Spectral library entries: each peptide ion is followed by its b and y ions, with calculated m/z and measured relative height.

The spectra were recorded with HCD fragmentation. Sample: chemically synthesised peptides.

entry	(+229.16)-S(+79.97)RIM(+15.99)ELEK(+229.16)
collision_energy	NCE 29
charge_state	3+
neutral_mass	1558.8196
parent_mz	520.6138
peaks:
* [277.1385, 32] b2^2
* [309.7048, 4] y3^2
* [333.6805, 19] b3^2
* [376.2757, 58] y1
* [397.1686, 5] b1
* [407.1982, 27] b4^2
* [471.7195, 28] b5^2
* [505.3183, 100] y2
* [528.2615, 19] b6^2
* [582.3364, 11] y7^2
* [592.7828, 9] b7^2
* [618.4024, 44] y3
* [747.4450, 21] y4
* [894.4804, 8] y5

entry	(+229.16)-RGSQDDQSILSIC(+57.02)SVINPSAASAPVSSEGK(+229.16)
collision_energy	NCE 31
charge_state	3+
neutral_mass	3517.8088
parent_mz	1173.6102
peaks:
* [376.2757, 7] y1
* [433.2972, 12] y2
* [466.7661, 6] y7^2
* [562.3398, 5] y3
* [608.8096, 4] b9^2
* [649.3718, 11] y4
* [665.3516, 15] b10^2
* [708.8802, 22] y13^2
* [736.4039, 21] y5
* [765.4097, 7] b12^2
* [765.9017, 5] y14^2
* [773.4103, 7] b5
* [845.4250, 23] b13^2
* [888.4373, 29] b6
* [888.9410, 37] b14^2
* [932.5250, 100] y7
* [938.4752, 40] b15^2
* [995.0173, 32] b16^2
* [995.5093, 12] y18^2
* [1003.5621, 20] y8
* [1052.0387, 56] b17^2
* [1090.5941, 35] y9
* [1144.0812, 6] b19^2
* [1161.6312, 24] y10
* [1216.6119, 9] b9
* [1232.6685, 15] y11
* [1319.7004, 10] y12
* [1329.6960, 14] b10
* [1416.7532, 68] y13
* [1529.8121, 13] b12
* [1530.7961, 21] y14

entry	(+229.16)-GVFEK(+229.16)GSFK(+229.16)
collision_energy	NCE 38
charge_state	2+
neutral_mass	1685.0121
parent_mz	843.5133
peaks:
* [287.1917, 56] b1
* [376.2757, 91] y1
* [386.2601, 83] b2
* [510.3181, 9] b5^2
* [512.8314, 44] y5^2
* [523.3442, 35] y2
* [533.3285, 43] b3
* [577.3527, 19] y6^2
* [582.3448, 11] b7^2
* [610.3762, 29] y3
* [650.8869, 47] y7^2
* [655.8791, 7] b8^2
* [662.3711, 72] b4
* [667.3976, 100] y4
* [700.4211, 20] y8^2
* [1019.6290, 39] b5
* [1024.6555, 52] y5
* [1076.6505, 21] b6
* [1163.6825, 22] b7
* [1300.7666, 42] y7
* [1310.7509, 19] b8
* [1399.8350, 6] y8

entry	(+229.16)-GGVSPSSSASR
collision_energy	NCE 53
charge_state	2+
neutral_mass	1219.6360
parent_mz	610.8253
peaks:
* [175.1190, 69] y1
* [262.1510, 11] y2
* [287.1917, 25] b1
* [333.1881, 9] y3
* [344.2131, 60] b2
* [420.2201, 10] y4
* [443.2816, 69] b3
* [507.2521, 8] y5
* [530.3136, 100] b4
* [594.2842, 5] y6
* [691.3369, 8] y7
* [714.3984, 10] b6
* [778.3690, 4] y8
* [801.4304, 5] b7

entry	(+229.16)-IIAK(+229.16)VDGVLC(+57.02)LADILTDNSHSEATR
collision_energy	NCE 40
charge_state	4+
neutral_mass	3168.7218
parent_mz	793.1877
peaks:
* [175.1190, 22] y1
* [276.1666, 3] y2
* [343.2543, 19] b1
* [347.2037, 12] y3
* [350.6723, 7] y6^2
* [394.1883, 3] y7^2
* [442.8203, 16] b4^2
* [451.2097, 4] y8^2
* [456.3383, 7] b2
* [476.2463, 7] y4
* [492.3545, 13] b5^2
* [508.7232, 3] y9^2
* [549.8680, 69] b6^2
* [559.2471, 6] y10^2
* [563.2784, 28] y5
* [578.3787, 55] b7^2
* [615.7891, 4] y11^2
* [627.9129, 100] b8^2
* [684.4550, 76] b9^2
* [700.3373, 19] y6
* [764.4703, 62] b10^2
* [787.3693, 13] y7
* [821.0123, 12] b11^2
* [856.5309, 11] b12^2
* [884.6334, 4] b4
* [901.4122, 29] y8
* [914.0444, 91] b13^2
* [970.5864, 3] b14^2
* [1016.4391, 23] y9
* [1098.7288, 7] b6
* [1117.4868, 50] y10
* [1230.5709, 27] y11
* [1343.6550, 3] y12
* [1458.6819, 4] y13
* [1529.7190, 4] y14

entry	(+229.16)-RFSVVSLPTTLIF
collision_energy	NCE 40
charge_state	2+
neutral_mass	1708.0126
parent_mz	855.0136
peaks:
* [166.0863, 14] y1
* [279.1703, 13] y2
* [386.2713, 10] b1
* [453.2740, 75] b6^2
* [509.8160, 100] b7^2
* [558.3423, 39] b8^2
* [608.8662, 69] b9^2
* [659.3900, 33] b10^2
* [719.4402, 18] b4
* [818.5086, 12] b5
* [905.5406, 39] b6
* [1018.6247, 67] b7
* [1317.7728, 10] b10

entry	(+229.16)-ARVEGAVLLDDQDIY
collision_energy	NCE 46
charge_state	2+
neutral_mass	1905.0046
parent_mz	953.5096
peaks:
* [182.0812, 17] y1
* [301.2073, 30] b1
* [456.7769, 100] b7^2
* [457.3084, 30] b2
* [513.3189, 47] b8^2
* [556.3768, 7] b3
* [569.8609, 7] b9^2
* [627.3744, 24] b10^2
* [684.8879, 12] b11^2
* [685.4194, 42] b4
* [742.4409, 27] b5
* [806.4306, 3] b13^2
* [813.4780, 77] b6
* [912.5464, 56] b7
* [1025.6305, 25] b8
* [1138.7146, 4] b9
* [1253.7415, 13] b10
* [1368.7684, 5] b11

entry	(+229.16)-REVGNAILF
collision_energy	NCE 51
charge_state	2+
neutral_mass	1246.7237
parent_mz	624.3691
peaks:
* [166.0863, 15] y1
* [279.1703, 3] y2
* [336.2055, 11] b4^2
* [386.2713, 15] b1
* [393.2270, 66] b5^2
* [428.7455, 3] b6^2
* [515.3139, 9] b2
* [614.3823, 4] b3
* [671.4038, 18] b4
* [785.4467, 100] b5
* [856.4838, 13] b6

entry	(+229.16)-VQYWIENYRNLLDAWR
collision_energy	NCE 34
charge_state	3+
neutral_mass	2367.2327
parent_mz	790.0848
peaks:
* [175.1190, 33] y1
* [329.2386, 19] b1
* [361.1983, 4] y2
* [432.2354, 100] y3
* [457.2972, 12] b2
* [522.2909, 2] y8^2
* [547.2623, 6] y4
* [603.8226, 3] y9^2
* [620.3605, 15] b3
* [660.3464, 6] y5
* [660.8440, 24] y10^2
* [725.3653, 2] y11^2
* [741.3906, 8] b9^2
* [773.4304, 5] y6
* [798.4120, 6] b10^2
* [806.4398, 15] b4
* [854.9540, 4] b11^2
* [874.9470, 3] y13^2
* [887.4734, 7] y7
* [911.4961, 4] b12^2
* [919.5239, 7] b5
* [956.4786, 5] y14^2
* [969.0096, 78] b13^2
* [1004.5281, 15] b14^2
* [1020.5079, 13] y15^2
* [1048.5665, 8] b6
* [1097.5677, 6] b15^2
* [1162.6094, 2] b7

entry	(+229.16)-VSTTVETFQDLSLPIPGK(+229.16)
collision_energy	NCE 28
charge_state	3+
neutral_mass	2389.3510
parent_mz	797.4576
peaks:
* [265.6786, 17] y3^2
* [329.2386, 2] b1
* [370.7470, 5] y5^2
* [376.2757, 5] y1
* [427.2891, 3] y6^2
* [433.2972, 5] y2
* [530.3500, 93] y3
* [618.3660, 4] b4
* [643.4340, 3] y4
* [717.4344, 18] b5
* [740.4868, 100] y5
* [846.4770, 22] b6
* [853.5709, 6] y6
* [940.6029, 5] y7
* [947.5247, 19] b7
* [1094.5931, 10] b8
* [1222.6517, 3] b9
* [1337.6786, 3] b10
* [1537.7947, 1] b12

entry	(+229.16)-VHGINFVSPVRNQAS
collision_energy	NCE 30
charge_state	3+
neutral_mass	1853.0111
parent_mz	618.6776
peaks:
* [106.0499, 2] y1
* [177.0870, 2] y2
* [262.1631, 6] b3^2
* [318.7052, 9] b4^2
* [329.2386, 2] b1
* [375.7266, 100] b5^2
* [386.2090, 9] y7^2
* [429.7250, 2] y8^2
* [449.2608, 74] b6^2
* [466.2975, 6] b2
* [498.7950, 11] b7^2
* [523.3190, 13] b3
* [542.3110, 13] b8^2
* [575.2896, 2] y5
* [590.8375, 2] b9^2
* [636.4031, 15] b4
* [674.3580, 2] y6
* [750.4460, 13] b5
* [771.4108, 38] y7
* [839.4730, 6] b13^2
* [858.4428, 66] y8
* [897.5144, 6] b6
* [957.5112, 17] y9
* [996.5828, 4] b7
* [1104.5796, 4] y10

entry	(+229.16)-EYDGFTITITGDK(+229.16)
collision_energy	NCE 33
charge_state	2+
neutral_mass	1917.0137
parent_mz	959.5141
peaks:
* [359.2128, 40] b1
* [376.2757, 100] y1
* [491.3027, 8] y2
* [522.2761, 15] b2
* [548.3242, 25] y3
* [637.3031, 98] b3
* [649.3718, 42] y4
* [694.3245, 13] b4
* [762.4559, 18] y5
* [841.3929, 23] b5
* [863.5035, 35] y6
* [942.4406, 25] b6
* [976.5876, 12] y7
* [1055.5247, 19] b7
* [1077.6353, 15] y8
* [1156.5724, 16] b8
* [1224.7037, 3] y9
* [1269.6565, 8] b9
* [1281.7252, 32] y10
* [1370.7041, 5] b10
* [1396.7521, 6] y11
* [1542.7526, 13] b12
* [1559.8154, 5] y12